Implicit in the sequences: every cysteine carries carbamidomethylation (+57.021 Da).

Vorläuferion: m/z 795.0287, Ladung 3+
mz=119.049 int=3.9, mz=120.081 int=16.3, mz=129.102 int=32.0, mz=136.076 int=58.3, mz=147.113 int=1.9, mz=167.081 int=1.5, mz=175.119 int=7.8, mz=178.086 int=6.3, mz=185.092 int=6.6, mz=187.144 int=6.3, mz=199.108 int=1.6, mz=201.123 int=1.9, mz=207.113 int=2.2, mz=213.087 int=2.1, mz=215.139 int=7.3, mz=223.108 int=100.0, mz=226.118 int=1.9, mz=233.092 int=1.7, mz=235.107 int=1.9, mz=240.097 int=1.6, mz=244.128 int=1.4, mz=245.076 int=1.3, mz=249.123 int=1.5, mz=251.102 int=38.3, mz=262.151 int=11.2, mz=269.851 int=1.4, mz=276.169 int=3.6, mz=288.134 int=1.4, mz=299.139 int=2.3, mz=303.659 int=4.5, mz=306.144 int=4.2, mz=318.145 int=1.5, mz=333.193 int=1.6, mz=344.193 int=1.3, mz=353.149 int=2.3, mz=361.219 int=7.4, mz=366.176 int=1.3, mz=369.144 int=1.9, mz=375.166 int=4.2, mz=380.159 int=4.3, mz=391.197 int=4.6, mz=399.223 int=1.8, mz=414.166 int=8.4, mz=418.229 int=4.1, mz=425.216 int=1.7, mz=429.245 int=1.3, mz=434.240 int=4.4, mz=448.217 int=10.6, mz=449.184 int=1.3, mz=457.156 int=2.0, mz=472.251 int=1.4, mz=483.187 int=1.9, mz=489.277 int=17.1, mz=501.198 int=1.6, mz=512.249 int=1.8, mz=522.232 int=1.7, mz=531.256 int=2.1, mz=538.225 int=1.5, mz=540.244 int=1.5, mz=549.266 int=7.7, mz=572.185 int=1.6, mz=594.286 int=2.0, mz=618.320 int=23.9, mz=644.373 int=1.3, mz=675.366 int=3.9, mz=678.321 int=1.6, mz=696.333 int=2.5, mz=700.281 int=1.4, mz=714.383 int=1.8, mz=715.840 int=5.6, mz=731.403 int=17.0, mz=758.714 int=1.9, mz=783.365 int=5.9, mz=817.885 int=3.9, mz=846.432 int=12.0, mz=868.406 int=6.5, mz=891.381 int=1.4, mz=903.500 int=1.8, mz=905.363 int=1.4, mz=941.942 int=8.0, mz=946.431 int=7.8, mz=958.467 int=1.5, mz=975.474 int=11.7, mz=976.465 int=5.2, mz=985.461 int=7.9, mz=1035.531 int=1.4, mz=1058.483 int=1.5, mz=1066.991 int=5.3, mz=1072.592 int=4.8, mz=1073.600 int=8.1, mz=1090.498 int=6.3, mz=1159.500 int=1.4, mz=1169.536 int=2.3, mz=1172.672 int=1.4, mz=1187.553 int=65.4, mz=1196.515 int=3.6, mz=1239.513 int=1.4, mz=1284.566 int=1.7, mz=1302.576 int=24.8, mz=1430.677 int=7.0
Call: SYYSFTGFKDPDEDLEQVSR
P(correct): 99%
Next best: nothing close
Molecular formula: C106H151N25O38
Bonds covered: 17 of 19
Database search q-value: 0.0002
Taxon: Homo sapiens
Precursor neutral mass: 2382.064 Da
Order not fixed by the main ion series: S1-Y2, G7-F8
Marked peaks: {"223.11": "a2", "1187.55": "y10", "136.08": "imm(Y)", "251.10": "b2", "1302.58": "y11", "618.32": "y5", "489.28": "y4", "731.40": "y6", "120.08": "imm(F)", "846.43": "y7", "975.47": "y8", "262.15": "y2", "448.22": "int GFKD", "414.17": "b3", "941.94": "y16(2+)", "985.46": "y17(2+)", "175.12": "y1", "361.22": "y3", "1430.68": "y12", "185.09": "int DP-CO", "868.41": "y15(2+)", "1090.50": "y9", "715.84": "y12(2+)", "1066.99": "y18(2+)", "391.20": "int FKD", "434.24": "int TGFK", "306.14": "int FTG", "817.89": "y14(2+)", "276.17": "int FK", "1196.52": "b10", "1169.54": "y10-H2O", "207.11": "int SF-CO", "213.09": "int DP", "594.29": "y10(2+)", "457.16": "int DPDE", "235.11": "int SF", "483.19": "b4-H2O", "714.38": "y6-NH3", "233.09": "b2-H2O", "1284.57": "y11-H2O", "333.19": "int GFK", "501.20": "b4", "249.12": "int FT", "1058.48": "y18-NH3(2+)", "472.25": "y4-NH3", "244.13": "int KD", "288.13": "int FTG-H2O", "245.08": "int DE", "344.19": "y3-NH3"}

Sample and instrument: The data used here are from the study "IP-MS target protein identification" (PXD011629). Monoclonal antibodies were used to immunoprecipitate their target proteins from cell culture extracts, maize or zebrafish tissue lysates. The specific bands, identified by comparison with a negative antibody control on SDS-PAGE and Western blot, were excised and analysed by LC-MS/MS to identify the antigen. Conditions of this sample: material: SDS-PAGE gel band of immunoprecipitate; treatment: immunoprecipitation with monoclonal antibody; extract: antibody pull-down, in-gel digest. enzyme=trypsin. Fragment ions were generated by HCD.